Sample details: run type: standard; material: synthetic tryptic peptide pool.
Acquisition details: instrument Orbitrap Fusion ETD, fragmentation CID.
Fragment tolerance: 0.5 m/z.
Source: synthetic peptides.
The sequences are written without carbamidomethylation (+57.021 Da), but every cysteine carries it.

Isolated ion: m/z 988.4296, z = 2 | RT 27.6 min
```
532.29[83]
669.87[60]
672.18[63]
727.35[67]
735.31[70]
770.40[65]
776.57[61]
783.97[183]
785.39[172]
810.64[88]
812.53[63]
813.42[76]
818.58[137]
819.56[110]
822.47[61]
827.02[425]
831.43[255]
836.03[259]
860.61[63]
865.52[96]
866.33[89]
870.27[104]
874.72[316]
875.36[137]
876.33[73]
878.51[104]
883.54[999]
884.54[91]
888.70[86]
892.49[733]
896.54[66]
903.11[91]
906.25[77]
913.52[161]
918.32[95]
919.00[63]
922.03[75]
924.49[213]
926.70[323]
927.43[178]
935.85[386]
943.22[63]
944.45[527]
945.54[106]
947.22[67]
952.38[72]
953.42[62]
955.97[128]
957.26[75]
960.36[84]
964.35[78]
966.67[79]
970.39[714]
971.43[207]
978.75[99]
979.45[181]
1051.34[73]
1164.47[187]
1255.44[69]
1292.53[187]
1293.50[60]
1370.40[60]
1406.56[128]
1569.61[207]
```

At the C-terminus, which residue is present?
S (serine).

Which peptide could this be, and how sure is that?
AQDPDEGHNSIQNYTISS (90%)

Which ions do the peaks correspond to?
812.53 (y7), 831.43 (y15(2+)), 964.35 (b9), 1051.34 (b10), 1164.47 (b11), 1292.53 (b12), 1406.56 (b13), 1569.61 (b14), 785.39 (b14(2+)), 836.03 (b15(2+)), 892.49 (b16(2+)), 935.85 (b17(2+)), 947.22 (b9-NH3), 979.45 (p-H2O(2+)), 1293.50 (b12 M+1)